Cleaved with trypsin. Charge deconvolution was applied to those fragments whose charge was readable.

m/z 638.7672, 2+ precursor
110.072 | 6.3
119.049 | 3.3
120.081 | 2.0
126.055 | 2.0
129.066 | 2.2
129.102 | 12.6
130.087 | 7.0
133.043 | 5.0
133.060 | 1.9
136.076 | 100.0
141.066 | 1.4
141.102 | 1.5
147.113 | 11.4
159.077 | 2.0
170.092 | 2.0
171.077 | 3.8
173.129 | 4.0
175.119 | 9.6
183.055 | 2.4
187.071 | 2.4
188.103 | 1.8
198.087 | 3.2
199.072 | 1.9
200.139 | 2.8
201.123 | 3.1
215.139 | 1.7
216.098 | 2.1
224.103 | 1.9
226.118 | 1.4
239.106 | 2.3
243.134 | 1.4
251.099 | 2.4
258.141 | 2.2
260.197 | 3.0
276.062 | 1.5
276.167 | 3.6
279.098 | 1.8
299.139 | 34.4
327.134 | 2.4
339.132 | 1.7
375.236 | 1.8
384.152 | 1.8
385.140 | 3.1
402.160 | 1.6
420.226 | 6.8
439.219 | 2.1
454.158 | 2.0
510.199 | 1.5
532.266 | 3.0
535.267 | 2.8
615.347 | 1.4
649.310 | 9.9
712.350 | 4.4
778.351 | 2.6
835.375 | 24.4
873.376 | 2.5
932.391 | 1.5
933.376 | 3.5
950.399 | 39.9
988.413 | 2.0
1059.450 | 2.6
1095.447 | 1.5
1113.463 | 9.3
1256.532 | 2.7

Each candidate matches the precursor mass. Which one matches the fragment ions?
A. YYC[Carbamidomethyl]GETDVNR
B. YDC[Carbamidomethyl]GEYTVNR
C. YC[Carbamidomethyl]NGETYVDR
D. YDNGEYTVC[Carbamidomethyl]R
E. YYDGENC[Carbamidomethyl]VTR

Answer E: YYDGENC[Carbamidomethyl]VTR. The b and y ion matches total 4 for A, 3 for B, 2 for C, 4 for D and 10 for E.

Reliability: 99%
Matched peaks: 133.043 -> imm C(cam), 136.076 -> imm Y, 159.077 -> int GE-CO, 173.129 -> int VT-CO, 175.119 -> y1+, 187.071 -> int GE, 201.123 -> int VT, 276.167 -> y2+, 279.098 -> int YD, 299.139 -> a2+, 327.134 -> b2+, 375.236 -> y3+, 535.267 -> y4+, 649.310 -> y5+, 778.351 -> y6+, 835.375 -> y7+, 932.391 -> y8-H2O+, 933.376 -> y8-NH3+, 950.399 -> y8+, 1095.447 -> y9-H2O+, 1113.463 -> y9+